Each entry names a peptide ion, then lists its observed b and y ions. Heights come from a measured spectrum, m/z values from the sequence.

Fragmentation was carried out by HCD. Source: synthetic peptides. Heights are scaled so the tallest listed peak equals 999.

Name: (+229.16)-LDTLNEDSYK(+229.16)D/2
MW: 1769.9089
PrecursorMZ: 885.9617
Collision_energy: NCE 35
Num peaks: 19
343.254 340 b1
458.281 999 b2
491.303 290 y2
559.329 370 b3
654.366 160 y3
672.413 210 b4
741.398 679 y4
786.456 190 b5
819.443 230 b10^2
856.425 180 y5
915.498 160 b6
985.468 110 y6
1030.525 450 b7
1099.510 200 y7
1117.557 100 b8
1212.595 100 y8
1280.621 70 b9
1313.642 200 y9
1428.669 90 y10

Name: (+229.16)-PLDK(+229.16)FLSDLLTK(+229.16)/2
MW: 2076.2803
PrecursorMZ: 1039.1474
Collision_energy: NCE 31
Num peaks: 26
376.276 340 y1
440.307 110 b2
477.323 310 y2
555.334 699 b3
590.407 170 y3
687.905 120 b8^2
703.492 779 y4
744.447 60 b9^2
761.984 999 y9^2
800.989 80 b10^2
818.518 100 y5
819.498 130 y10^2
851.513 60 b11^2
905.551 210 y6
912.592 160 b4
1018.635 170 y7
1059.660 160 b5
1165.703 140 y8
1172.744 210 b6
1259.776 60 b7
1374.803 639 b8
1487.887 90 b9
1522.961 360 y9
1600.971 160 b10
1637.988 60 y10
1702.019 90 b11

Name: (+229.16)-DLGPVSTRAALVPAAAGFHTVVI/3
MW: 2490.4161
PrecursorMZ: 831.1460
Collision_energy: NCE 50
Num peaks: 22
231.170 60 y2
345.197 959 b1
458.281 240 b2
515.303 380 b3
528.306 140 b8^2
563.825 100 b9^2
599.343 380 b10^2
612.355 80 b4
655.885 919 b11^2
705.419 999 b12^2
711.424 380 b5
753.946 280 b13^2
789.464 559 b14^2
798.456 140 b6
824.983 350 b15^2
860.501 180 b16^2
889.012 180 b17^2
899.504 40 b7
1180.668 100 b22^2
1181.668 70 y12
1310.763 40 b11
1409.831 70 b12

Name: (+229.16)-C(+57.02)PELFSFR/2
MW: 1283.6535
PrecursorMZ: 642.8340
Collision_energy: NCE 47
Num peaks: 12
175.119 829 y1
322.187 150 y2
390.201 999 b1
409.219 90 y3
487.254 120 b2
556.288 110 y4
616.296 929 b3
669.372 240 y5
729.380 370 b4
798.414 30 y6
876.449 60 b5
895.467 190 y7

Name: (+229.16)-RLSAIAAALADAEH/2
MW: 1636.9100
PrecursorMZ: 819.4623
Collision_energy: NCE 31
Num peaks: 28
156.077 999 y1
285.119 140 y2
356.156 180 y3
386.271 50 b1
456.795 60 b7^2
471.183 120 y4
492.314 210 b8^2
542.221 110 y5
548.856 170 b9^2
584.374 110 b10^2
641.888 719 b11^2
655.305 60 y6
657.424 20 b4
677.406 210 b12^2
726.342 40 y7
741.927 360 b13^2
770.509 50 b5
797.379 20 y8
841.546 50 b6
868.416 30 y9
912.583 60 b7
983.620 110 b8
1096.704 70 b9
1167.741 60 b10
1252.653 10 y13
1282.768 240 b11
1353.805 80 b12
1482.848 280 b13

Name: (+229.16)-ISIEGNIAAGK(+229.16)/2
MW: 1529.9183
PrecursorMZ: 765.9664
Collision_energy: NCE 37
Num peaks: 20
343.254 939 b1
376.276 400 y1
430.286 999 b2
433.297 809 y2
504.334 759 y3
543.370 400 b3
575.371 919 y4
672.413 619 b4
688.456 290 y5
729.434 240 b5
802.498 150 y6
843.477 889 b6
859.520 589 y7
956.561 450 b7
988.562 420 y8
1027.599 380 b8
1098.636 200 b9
1101.646 170 y9
1155.657 90 b10
1188.679 549 y10

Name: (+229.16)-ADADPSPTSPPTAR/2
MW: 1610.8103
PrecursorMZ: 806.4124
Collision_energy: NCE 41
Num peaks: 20
175.119 200 y1
246.156 40 y2
301.207 140 b1
416.234 500 b2
444.257 40 y4
487.271 130 b3
541.309 250 y5
602.298 969 b4
628.341 70 y6
699.351 30 b5
729.389 20 y7
786.383 160 b6
826.442 90 y8
913.474 30 y9
984.484 20 b8
1010.527 999 y10
1071.516 20 b9
1125.553 10 y11
1196.591 40 y12
1311.618 10 y13

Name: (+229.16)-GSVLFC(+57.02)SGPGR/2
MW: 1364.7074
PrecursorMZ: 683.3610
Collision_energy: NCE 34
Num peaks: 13
175.119 829 y1
287.192 240 b1
329.193 200 y3
374.224 430 b2
386.215 280 y4
586.376 999 b4
633.277 210 y6
733.445 659 b5
780.346 410 y7
980.507 240 b7
992.498 90 y9
1079.530 170 y10
1191.603 180 b10